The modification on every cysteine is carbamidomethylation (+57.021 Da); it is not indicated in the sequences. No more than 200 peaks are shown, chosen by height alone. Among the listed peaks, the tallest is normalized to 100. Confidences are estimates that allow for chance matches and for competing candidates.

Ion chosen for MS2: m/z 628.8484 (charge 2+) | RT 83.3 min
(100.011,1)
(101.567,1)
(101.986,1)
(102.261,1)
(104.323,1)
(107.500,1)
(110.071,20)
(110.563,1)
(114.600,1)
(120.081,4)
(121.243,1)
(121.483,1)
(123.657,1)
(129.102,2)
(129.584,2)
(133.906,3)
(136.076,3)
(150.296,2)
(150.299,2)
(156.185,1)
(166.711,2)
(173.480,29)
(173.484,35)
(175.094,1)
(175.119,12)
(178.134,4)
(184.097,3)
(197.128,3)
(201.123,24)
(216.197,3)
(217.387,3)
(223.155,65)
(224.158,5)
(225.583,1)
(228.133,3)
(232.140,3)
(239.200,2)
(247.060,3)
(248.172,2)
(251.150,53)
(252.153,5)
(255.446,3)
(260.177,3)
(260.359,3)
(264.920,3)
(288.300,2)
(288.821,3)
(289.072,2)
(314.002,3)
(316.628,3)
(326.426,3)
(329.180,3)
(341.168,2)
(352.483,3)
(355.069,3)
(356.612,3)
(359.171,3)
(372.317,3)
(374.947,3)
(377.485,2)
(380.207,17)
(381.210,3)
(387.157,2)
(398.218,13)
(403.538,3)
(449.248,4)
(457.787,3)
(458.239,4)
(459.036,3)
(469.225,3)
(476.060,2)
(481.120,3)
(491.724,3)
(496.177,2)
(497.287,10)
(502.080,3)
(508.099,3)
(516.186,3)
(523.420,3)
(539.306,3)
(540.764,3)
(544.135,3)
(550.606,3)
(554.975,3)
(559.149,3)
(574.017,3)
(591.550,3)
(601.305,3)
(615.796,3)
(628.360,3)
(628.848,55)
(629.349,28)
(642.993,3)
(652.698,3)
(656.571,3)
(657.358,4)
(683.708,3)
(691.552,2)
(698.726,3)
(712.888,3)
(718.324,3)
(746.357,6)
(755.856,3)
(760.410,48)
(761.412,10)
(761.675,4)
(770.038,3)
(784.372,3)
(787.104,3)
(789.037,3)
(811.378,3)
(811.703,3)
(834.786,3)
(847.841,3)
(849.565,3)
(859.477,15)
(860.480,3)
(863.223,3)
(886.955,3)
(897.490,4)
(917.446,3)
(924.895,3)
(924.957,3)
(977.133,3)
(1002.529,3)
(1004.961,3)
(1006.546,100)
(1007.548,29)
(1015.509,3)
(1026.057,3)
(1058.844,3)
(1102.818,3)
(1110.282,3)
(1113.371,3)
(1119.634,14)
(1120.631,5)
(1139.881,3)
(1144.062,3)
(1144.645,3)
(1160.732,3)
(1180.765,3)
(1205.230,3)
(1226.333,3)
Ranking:
1. HIFVPNFVGAR, very high, 99%
Modified residues: none
Elemental formula: C60H89N17O13
Calculated monoisotopic mass: 1255.6826 Da
Precursor error: -0.3 ppm
Intensity explained: 57%
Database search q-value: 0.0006
Source protein: Uncharacterized protein (CHLRE_04g218100v5, A8ISN1)
Location: 62-72
Protein's organism: Chlamydomonas reinhardtii
Neutral mass: 1255.682 Da
Annotated peaks: 175.119 y(1), 760.410 y(7), 859.477 y(8), 1006.546 y(9), 1119.634 y(10), 251.150 b(2), 398.218 b(3), 497.287 b(4), 380.207 b(3)-18, 223.155 a(2), 628.848 p^2+, 197.128 VP internal, 228.133 VGA internal, 359.171 PNF internal, 458.239 FVPN internal, 110.071 immonium H, 120.081 immonium F, 224.158 a(2) isotope, 252.153 b(2) isotope, 381.210 b(3)-18 isotope, 629.349 p^2+ isotope, 761.412 y(7) isotope, 860.480 y(8) isotope, 1007.548 y(9) isotope, 1120.631 y(10) isotope

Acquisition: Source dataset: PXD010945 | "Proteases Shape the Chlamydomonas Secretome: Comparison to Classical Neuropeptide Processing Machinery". Species sampled: Chlamydomonas reinhardtii. Sample details: material: soluble secretome of mating gametes; extract: SDS-PAGE gel slice, tryptic digest. The digest was prepared with trypsin. Note that the data were acquired on Orbitrap Fusion with HCD fragmentation.